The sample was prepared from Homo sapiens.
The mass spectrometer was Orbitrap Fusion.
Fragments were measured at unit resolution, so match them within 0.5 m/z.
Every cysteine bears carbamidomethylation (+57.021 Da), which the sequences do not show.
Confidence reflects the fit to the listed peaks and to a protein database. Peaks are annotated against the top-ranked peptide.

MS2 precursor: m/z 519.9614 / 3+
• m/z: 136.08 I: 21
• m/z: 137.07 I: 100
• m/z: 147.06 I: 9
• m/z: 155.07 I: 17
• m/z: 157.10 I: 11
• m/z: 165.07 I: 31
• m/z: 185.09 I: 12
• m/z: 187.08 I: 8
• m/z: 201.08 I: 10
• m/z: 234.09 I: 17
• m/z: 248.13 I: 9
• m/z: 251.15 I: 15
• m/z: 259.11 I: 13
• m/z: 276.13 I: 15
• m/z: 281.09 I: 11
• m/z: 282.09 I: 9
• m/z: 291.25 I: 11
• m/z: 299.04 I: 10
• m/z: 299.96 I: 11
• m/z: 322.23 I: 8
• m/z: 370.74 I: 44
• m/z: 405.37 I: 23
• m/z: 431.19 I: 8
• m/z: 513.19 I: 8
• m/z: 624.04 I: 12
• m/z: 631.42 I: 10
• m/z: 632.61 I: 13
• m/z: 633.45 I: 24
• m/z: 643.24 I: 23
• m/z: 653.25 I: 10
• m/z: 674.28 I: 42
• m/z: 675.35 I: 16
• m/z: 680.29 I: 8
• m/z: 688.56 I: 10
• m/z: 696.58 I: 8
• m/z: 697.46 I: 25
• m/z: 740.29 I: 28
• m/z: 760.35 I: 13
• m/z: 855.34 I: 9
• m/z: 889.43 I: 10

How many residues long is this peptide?
A total of 12 residues.

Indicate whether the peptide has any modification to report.
Yes, the peptide has a heavy SILAC label on K5, a heavy SILAC label on K11 and a heavy SILAC label on K12.

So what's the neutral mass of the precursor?
1556.862 Da, i.e. (m/z − 1.00728) × 3.

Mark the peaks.
137.07,y1-H2O
155.07,y1
248.13,a2
259.11,b2-NH3
276.13,b2
291.25,y2
405.37,y3
513.19,y8(2+)
631.42,y5
760.35,y6
889.43,y7

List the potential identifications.
FQQEK(+8.01)EELINK(+8.01)K(+8.01)
Reliability: 0.99

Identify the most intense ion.
The peak at m/z 137.07 comes from y1-H2O, that is, the last residue (K), charge 1+ after loss of water.

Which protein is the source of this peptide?
DNA repair protein RAD50 (RAD50, Q92878), residues 922 to 933.